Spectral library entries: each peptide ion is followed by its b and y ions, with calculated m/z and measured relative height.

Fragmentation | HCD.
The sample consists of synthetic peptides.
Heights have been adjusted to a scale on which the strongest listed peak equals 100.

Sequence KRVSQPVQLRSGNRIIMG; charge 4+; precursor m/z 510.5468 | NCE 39
207.080	8	y2
236.156	6	b4²⁺
285.203	4	b2
348.711	7	b6²⁺
446.265	3	b12³⁺
471.304	8	b4
480.942	4	y13³⁺
536.313	18	b14³⁺
558.819	15	y10²⁺
599.362	25	b5
611.703	5	b16³⁺
622.848	86	y11²⁺
672.382	40	y12²⁺
720.909	100	y13²⁺
847.445	9	y8

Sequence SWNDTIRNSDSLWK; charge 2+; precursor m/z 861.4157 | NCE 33
147.113	56	y1
274.119	24	b2
333.192	100	y2
446.276	9	y3
533.308	30	y4
724.860	11	y12²⁺
873.421	12	b7
1189.523	62	b10
1276.555	33	b11
1389.639	86	b12
1448.713	9	y12
1575.719	32	b13

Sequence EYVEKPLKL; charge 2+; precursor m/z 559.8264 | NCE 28
132.102	14	y1
260.197	31	y2
293.113	64	b2
364.239	3	y6²⁺
373.281	4	y3
392.182	12	b3
413.773	29	y7²⁺
430.232	2	b7²⁺
470.334	52	y4
494.279	32	b8²⁺
495.305	27	y8²⁺
521.224	6	b4
598.429	39	y5
649.319	2	b5
727.471	66	y6
826.540	100	y7
859.456	19	b7
987.551	9	b8
989.603	6	y8

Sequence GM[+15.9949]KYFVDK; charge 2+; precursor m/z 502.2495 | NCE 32
147.113	66	y1
205.064	29	b2
262.140	91	y2
333.159	10	b3
361.208	35	y3
371.683	1	b6²⁺
400.221	32	y6²⁺
473.739	22	y7²⁺
496.222	15	b4
508.277	51	y4
643.291	14	b5
671.340	100	y5
742.359	9	b6
799.435	89	y6
857.386	8	b7